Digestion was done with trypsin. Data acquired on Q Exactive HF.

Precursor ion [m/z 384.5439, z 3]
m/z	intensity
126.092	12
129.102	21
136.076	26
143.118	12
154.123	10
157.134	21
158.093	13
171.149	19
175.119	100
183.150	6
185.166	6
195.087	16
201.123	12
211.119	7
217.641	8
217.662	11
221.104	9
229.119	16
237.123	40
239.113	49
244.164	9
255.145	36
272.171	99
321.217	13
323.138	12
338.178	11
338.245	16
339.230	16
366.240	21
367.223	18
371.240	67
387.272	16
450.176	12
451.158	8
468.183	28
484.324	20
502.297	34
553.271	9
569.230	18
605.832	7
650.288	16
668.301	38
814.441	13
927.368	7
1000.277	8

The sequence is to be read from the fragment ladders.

The 3+ precursor ion, m/z 384.5439, has neutral mass 1150.610 Da.

Reading the y ions from the C-terminus, with water plus a proton (19.018) as the start:
y1 175.119: +156.101 = R
y2 272.171: +97.052 = P
y3 371.240: +99.069 = V
y4 484.324: +113.084 = L/I
y? 814.441: +330.117 = a stretch of undetermined residues
From: last y ion; to: whole peptide (MH+); difference: 337.18 = a stretch of undetermined residues

b series, reading in from the N-terminus, initial value a proton (1.007):
b2 201.123: +200.116 = perhaps L/I + S, or T + V (order unknown)
b3 338.178: +137.055 = H
b5 553.271: +215.093 = perhaps N + T, or Q + S (order unknown)
b6 668.301: +115.030 = D

So far the sequence reads (200.116 Da)H(215.093 Da)DLVPR, with masses in place of the unread parts. Leu and Ile weigh the same, so both are written L.

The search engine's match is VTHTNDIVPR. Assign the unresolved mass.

The gap of 200.116 is VT, calculated 200.116.
The gap of 215.093 is TN, calculated 215.091.
Whole peptide: calculated 1150.609 Da, measured 1150.610.

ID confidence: confident
Interpreted peaks:
158.09,y1-NH3
175.12,y1
201.12,b2
211.12,internal TH-CO
221.10,internal TH-H2O
229.12,internal DI
239.11,internal TH
255.15,y2-NH3
272.17,y2
338.18,b3
371.24,y3
468.18,internal HTND
484.32,y4
553.27,b5
650.29,b6-H2O
668.30,b6
814.44,y7